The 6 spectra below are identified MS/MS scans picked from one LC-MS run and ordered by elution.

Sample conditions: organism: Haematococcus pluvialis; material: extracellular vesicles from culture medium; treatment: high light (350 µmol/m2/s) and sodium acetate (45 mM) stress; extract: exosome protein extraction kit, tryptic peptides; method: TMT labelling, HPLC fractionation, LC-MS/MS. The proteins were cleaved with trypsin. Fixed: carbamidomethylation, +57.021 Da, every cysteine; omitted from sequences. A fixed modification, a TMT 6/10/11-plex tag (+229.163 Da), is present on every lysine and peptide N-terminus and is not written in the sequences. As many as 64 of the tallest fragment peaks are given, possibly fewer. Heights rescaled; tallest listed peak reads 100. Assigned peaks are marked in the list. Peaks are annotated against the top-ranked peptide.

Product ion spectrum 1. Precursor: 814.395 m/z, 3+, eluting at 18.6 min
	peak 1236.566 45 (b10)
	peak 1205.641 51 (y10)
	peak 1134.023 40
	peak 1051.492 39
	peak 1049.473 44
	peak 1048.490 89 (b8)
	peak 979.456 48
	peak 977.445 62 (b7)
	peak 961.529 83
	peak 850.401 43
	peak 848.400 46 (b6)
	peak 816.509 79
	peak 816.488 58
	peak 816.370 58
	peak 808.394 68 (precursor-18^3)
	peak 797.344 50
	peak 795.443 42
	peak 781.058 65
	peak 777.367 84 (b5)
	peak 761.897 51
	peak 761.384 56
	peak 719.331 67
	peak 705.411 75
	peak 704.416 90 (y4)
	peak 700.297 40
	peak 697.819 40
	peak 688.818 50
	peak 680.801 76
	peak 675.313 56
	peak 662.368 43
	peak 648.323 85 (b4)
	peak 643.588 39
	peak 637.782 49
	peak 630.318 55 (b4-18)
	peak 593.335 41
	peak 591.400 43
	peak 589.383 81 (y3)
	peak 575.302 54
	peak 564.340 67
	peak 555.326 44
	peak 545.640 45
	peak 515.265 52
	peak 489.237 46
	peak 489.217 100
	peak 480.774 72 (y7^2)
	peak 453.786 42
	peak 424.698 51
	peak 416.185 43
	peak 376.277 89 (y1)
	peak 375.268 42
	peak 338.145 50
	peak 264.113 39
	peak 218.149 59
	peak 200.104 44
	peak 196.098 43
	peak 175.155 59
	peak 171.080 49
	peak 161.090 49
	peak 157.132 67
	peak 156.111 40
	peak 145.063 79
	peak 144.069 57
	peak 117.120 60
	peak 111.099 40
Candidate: M(ox)AAEEAEASTGTSGAQDNVK
Reliability: 99%
Protein match: Uncharacterized protein (HaLaN_00440, A0A699YDF7)

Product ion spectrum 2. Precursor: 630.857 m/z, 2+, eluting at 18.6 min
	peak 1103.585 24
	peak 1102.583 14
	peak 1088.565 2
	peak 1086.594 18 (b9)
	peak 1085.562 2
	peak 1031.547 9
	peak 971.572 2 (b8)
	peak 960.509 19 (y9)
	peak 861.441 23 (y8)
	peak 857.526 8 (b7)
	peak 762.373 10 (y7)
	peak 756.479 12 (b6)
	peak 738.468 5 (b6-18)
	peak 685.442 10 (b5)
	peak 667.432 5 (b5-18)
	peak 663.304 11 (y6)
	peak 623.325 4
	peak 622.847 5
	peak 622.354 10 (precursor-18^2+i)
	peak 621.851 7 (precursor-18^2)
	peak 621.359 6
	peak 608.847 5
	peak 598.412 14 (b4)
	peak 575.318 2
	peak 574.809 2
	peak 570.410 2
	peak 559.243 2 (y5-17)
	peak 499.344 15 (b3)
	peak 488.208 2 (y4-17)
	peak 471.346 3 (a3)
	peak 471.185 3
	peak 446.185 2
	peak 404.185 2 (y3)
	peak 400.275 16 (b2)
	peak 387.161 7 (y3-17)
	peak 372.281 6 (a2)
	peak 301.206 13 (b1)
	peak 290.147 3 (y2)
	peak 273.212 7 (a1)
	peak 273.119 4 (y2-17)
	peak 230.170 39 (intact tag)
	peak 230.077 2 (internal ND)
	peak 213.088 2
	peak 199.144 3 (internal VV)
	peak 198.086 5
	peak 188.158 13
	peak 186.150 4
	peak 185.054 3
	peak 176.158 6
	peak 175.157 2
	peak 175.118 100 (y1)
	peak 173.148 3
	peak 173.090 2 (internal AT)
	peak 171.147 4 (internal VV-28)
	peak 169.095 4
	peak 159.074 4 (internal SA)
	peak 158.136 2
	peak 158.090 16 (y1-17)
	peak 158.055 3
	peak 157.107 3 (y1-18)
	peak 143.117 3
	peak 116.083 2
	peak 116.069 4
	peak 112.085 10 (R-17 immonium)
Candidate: AVVVSATNDR
Reliability: 99%

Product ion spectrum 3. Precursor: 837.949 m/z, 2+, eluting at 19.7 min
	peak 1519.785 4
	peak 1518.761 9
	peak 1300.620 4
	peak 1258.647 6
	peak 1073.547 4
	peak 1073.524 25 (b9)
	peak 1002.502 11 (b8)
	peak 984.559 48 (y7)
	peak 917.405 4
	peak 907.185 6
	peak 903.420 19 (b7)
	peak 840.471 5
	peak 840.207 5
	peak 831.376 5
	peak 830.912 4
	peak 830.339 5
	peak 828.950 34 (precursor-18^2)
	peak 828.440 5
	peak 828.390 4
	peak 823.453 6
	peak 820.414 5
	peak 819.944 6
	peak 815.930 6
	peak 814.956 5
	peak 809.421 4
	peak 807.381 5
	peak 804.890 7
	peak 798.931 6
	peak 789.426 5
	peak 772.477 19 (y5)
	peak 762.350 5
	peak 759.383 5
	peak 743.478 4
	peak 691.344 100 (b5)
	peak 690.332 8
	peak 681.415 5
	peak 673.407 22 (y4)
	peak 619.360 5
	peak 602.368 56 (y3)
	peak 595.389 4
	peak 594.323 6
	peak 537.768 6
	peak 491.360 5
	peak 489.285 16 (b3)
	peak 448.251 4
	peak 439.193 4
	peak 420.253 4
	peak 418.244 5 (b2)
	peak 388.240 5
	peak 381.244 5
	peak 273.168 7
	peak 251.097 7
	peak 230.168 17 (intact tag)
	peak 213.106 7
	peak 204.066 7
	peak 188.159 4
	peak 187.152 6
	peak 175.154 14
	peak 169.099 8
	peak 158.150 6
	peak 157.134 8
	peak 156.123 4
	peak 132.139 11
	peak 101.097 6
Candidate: TSASDPDVAPEK
Reliability: 99%

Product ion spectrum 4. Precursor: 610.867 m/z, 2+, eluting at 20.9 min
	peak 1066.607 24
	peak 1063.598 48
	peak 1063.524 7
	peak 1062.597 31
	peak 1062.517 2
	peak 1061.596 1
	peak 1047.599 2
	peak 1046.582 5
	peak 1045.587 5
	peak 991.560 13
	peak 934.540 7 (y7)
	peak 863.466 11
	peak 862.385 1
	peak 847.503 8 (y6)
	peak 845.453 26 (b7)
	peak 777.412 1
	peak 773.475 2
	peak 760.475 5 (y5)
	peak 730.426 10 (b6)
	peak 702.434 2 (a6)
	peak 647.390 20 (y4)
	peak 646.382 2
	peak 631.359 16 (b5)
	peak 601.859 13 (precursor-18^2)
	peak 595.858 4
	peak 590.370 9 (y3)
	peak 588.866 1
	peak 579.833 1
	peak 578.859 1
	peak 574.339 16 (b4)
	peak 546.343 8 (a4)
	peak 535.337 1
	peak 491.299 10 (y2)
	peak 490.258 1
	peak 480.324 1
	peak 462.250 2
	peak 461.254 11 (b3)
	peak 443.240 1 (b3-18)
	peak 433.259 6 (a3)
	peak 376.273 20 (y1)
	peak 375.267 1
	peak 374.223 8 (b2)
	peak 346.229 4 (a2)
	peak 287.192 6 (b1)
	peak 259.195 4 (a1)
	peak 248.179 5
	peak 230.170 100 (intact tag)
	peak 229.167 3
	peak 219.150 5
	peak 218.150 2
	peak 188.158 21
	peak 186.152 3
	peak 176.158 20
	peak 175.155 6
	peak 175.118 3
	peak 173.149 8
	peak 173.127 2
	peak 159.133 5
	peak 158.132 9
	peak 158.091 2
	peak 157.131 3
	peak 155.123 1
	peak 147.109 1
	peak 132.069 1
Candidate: GSSIGVDK
Reliability: 99%

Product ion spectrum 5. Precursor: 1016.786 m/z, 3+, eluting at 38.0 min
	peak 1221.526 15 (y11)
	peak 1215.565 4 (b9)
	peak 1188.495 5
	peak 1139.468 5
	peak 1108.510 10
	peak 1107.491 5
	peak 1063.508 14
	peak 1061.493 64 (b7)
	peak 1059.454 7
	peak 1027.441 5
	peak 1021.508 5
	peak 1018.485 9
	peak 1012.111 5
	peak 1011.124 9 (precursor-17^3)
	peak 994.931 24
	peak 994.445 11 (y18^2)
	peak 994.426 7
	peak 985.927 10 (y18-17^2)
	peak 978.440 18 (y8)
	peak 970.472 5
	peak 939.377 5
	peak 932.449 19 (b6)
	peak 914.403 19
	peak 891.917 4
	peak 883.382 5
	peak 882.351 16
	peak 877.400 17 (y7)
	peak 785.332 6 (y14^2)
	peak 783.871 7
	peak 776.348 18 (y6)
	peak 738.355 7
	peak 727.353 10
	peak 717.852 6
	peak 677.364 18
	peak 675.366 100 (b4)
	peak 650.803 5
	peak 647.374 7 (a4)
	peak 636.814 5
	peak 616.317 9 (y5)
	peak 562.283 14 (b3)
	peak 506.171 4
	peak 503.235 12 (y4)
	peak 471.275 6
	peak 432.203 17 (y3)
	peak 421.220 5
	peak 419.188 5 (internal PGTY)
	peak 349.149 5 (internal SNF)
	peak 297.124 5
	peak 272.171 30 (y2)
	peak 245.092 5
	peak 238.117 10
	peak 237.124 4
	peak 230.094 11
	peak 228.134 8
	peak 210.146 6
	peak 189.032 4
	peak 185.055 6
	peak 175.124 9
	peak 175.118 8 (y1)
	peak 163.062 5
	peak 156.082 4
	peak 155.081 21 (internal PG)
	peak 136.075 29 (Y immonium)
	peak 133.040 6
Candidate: TACIPCEPGTYSNFDGATTCLACPR
Reliability: 99%
Protein match: Tyrosine-protein kinase ephrin type A/B receptor-like domain-containing protein (HaLaN_07471, A0A699YP47)

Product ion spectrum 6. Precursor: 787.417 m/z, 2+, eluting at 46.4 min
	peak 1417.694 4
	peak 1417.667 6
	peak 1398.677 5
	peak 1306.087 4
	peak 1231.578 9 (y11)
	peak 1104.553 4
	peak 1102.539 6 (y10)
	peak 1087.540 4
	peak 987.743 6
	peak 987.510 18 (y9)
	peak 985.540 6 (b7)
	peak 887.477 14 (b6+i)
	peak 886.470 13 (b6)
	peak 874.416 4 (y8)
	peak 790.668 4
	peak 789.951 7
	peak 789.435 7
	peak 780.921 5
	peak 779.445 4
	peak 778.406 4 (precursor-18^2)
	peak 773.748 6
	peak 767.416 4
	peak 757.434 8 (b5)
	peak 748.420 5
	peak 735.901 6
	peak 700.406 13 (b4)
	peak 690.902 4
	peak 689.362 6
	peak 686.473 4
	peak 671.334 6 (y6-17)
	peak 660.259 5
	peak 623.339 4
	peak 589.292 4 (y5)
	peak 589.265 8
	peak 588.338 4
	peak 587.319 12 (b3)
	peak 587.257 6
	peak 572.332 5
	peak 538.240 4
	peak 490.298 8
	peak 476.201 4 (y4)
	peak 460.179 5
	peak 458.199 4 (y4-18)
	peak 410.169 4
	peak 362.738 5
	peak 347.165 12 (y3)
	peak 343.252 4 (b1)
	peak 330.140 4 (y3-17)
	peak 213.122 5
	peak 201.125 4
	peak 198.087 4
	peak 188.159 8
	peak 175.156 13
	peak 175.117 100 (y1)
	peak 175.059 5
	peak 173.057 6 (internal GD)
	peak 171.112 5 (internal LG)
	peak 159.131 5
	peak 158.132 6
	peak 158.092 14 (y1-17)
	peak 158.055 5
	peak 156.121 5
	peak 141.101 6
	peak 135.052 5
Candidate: IEDLGEVLEGDR
Reliability: 99%